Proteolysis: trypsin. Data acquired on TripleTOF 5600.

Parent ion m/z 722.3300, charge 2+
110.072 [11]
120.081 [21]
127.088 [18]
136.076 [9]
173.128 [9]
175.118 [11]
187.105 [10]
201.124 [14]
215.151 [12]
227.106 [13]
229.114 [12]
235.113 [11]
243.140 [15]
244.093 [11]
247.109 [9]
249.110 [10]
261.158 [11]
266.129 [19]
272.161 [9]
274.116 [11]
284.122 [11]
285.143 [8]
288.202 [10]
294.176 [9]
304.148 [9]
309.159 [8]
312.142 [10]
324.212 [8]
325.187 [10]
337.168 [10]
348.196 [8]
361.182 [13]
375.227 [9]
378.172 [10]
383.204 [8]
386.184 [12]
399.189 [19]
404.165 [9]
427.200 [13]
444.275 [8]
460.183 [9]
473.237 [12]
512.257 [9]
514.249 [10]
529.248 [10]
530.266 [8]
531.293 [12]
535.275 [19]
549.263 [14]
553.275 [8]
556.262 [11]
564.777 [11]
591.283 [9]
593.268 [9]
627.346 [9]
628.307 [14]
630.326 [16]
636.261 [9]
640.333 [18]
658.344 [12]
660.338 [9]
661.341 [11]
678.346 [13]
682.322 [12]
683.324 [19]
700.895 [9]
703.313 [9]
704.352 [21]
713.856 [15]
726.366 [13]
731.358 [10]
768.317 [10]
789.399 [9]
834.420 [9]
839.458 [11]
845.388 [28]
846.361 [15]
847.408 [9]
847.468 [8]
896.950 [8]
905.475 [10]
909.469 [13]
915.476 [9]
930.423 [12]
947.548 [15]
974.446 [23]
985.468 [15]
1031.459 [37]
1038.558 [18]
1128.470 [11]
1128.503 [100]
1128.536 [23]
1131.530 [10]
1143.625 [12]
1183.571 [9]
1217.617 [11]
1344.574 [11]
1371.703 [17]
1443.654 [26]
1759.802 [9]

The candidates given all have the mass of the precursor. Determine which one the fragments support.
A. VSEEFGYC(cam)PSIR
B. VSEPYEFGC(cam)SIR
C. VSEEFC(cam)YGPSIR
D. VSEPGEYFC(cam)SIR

D, sequence VSEPGEYFC(cam)SIR.

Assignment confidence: secure
Peak labels: 120.081 (imm. F) | 136.076 (imm. Y) | 175.118 (y1) | 187.105 (b2) | 284.122 (int(EPG)) | 288.202 (y2) | 375.227 (y3) | 535.275 (y4) | 682.322 (y5) | 845.388 (y6) | 974.446 (y7) | 1031.459 (y8) | 1128.503 (y9) | 1344.574 (y11) | 1443.654 (prec)